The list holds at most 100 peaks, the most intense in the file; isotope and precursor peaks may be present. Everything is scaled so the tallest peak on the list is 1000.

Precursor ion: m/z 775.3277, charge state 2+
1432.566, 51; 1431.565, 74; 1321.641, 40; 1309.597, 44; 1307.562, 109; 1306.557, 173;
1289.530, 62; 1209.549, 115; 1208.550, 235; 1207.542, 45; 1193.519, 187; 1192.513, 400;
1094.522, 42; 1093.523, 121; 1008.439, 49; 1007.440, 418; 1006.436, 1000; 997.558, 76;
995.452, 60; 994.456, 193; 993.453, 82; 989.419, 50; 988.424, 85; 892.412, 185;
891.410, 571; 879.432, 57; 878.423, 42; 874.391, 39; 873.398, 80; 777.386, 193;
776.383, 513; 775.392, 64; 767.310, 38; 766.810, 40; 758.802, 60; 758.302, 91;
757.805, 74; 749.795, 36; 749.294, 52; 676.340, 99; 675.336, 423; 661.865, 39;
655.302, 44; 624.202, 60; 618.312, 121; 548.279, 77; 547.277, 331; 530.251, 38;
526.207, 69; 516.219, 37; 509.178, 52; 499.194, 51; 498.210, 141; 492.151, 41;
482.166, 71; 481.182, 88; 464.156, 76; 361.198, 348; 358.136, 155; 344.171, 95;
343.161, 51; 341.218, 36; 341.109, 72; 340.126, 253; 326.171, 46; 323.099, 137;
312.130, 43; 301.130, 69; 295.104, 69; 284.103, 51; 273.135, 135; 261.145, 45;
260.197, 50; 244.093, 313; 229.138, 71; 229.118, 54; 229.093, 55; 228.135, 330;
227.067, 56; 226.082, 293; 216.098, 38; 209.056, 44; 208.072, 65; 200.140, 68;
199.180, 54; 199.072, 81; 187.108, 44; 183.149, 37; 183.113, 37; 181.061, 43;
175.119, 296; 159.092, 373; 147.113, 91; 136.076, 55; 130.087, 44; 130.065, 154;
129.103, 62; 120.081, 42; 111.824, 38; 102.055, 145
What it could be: {"ENNWDDTGAWWR": "99%"}
Mods: none; Explained intensity: 59%; Bonds covered: 9 of 11; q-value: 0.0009; From protein: Angiotensin-converting enzyme (LOC116302489, A0A6P8IMP8); Protein positions: 221-232; Order not fixed by the main ion series: E1-N2, D6-T7
Annotation: y8 = 1006.436, y7 = 891.410, y5 = 675.336, y8 iso1 = 1007.440, y9 = 1192.513, Imm-W = 159.092, y2 = 361.198, y3 = 547.277, b2 = 244.093, y1 = 175.119, b2-H2O = 226.082, b3-H2O = 340.126, y9 iso1 = 1193.519, y7 iso1 = 892.412, y10 = 1306.557, b3 = 358.136, a1 = 102.055, int. NW-CO = 273.135, y4 = 618.312, y10 iso1 = 1307.562, y5 iso1 = 676.340, y2-NH3 = 344.171, y8-H2O = 988.424, y7-H2O = 873.398, y3 iso1 = 548.279, b3-NH3 = 341.109, b4-H2O = 526.207, int. NW = 301.130, y10-NH3 = 1289.530, b2-NH3 = 227.067, int. NN = 229.093, y8-H2O iso1 = 989.419, y8 iso2 = 1008.439, p-NH3(2+) = 766.810, y7-NH3 = 874.391, y3-NH3 = 530.251, p-NH3(2+) iso1 = 767.310, a2 = 216.098

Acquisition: The sample was prepared from Actinia fragacea. Recorded for this sample: extract: SDT buffer protein extract, trypsin digest. Digestion of the proteins employed trypsin. Instrument: Q Exactive HF (fragmentation by HCD).